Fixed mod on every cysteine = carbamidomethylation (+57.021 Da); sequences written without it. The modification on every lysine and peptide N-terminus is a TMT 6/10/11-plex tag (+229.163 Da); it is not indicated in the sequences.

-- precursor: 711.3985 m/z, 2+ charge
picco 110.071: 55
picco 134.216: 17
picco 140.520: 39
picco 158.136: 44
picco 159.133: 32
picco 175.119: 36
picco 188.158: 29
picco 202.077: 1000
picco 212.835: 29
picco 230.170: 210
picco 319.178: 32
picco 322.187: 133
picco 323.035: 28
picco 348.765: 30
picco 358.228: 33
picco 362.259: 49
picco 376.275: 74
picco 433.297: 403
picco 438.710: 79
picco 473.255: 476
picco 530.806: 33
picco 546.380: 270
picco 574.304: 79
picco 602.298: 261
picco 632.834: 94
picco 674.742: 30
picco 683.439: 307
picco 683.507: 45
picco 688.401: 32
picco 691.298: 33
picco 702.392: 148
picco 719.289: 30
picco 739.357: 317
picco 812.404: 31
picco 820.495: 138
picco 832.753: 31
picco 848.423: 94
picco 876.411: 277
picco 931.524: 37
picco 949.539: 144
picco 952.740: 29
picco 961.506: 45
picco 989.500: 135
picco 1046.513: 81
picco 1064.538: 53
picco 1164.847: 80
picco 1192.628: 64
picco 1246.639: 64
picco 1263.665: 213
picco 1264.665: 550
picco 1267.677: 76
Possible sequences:
1. GADEHHIGK 0.99
Chemical formula: C56[13C]8H102N16[15N]2O18; Theoretical neutral mass: 1420.7829 Da; Bonds covered: 7 of 8
Identified fragments:
110.07	immonium H
230.17	whole tag
358.23	b2
376.28	y1
433.30	y2
438.71	b6++
473.26	b3
546.38	y3
574.30	a4
602.30	b4
683.44	y4
702.39	p-H2O++
739.36	b5
820.50	y5
848.42	a6
876.41	b6
931.52	y6-H2O
949.54	y6
961.51	a7
989.50	b7
1046.51	b8

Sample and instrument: Origin (species): Chryseobacterium sp. P567. Recorded for this sample: strain: WX1; material: cells; time: 24 h; medium: doxycycline degradation medium. Protease for the digest: trypsin. Instrument: Orbitrap Exploris 480; fragmentation: HCD.